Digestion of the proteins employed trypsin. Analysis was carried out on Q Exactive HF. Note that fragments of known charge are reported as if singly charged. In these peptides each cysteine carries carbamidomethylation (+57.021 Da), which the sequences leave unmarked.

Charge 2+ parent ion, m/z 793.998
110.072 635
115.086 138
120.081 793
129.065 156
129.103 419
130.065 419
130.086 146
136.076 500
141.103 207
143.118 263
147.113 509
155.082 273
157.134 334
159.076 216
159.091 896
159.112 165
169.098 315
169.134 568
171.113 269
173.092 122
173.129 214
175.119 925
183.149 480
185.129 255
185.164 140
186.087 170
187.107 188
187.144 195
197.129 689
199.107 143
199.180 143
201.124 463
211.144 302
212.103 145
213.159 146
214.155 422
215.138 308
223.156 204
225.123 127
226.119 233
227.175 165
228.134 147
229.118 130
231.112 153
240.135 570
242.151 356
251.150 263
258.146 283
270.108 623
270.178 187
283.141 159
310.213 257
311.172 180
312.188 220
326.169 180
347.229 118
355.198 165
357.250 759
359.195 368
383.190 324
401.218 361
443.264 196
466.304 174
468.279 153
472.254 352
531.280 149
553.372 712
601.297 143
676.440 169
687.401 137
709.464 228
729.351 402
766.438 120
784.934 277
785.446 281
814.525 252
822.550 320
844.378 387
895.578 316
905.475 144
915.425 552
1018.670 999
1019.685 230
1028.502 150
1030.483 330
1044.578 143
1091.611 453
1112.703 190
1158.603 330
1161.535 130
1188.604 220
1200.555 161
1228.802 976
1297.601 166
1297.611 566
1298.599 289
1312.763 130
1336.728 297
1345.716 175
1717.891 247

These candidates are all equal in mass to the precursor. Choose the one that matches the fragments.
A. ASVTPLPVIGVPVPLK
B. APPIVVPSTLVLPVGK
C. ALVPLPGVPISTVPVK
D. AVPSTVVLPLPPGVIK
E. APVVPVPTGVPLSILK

A, which is ASVTPLPVIGVPVPLK. Matching b and y ions: 10 for A, 2 for B, 2 for C, 3 for D and 2 for E.

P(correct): 0.99
Interpreted peaks: {"y10": 1018.670, "y12": 1228.802, "y3": 357.250, "y5": 553.372, "b3-H2O": 240.135, "y1": 147.113, "y1-H2O": 129.103, "b4": 359.195, "y8": 822.550, "b3": 258.146, "y7": 709.464, "b2": 159.076, "y1-NH3": 130.086}